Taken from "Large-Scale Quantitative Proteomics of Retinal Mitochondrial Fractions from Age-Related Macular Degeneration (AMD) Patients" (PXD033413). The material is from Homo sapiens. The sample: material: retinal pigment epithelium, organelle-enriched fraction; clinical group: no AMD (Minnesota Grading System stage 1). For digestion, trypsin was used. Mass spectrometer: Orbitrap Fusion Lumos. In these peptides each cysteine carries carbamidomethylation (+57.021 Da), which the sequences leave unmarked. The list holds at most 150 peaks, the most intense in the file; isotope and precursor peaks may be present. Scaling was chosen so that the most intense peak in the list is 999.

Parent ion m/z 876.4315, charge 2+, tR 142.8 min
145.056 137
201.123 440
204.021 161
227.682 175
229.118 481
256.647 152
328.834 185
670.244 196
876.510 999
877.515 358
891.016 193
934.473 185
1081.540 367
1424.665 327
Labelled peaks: 934.473 y8; 1081.540 y9; 1424.665 y12; 229.118 b2; 201.123 a2
Putative IDs:
  DLVDDIFTVTEDEIK	0.90
PTMs: none
Intensity explained: 41%
Bond coverage: 4 of 14
Protein: Serine racemase (SRR, Q9GZT4)
Observed mass: 1750.848 Da
Stretches of unproven order: D1-L2, D4-I6, T8-K15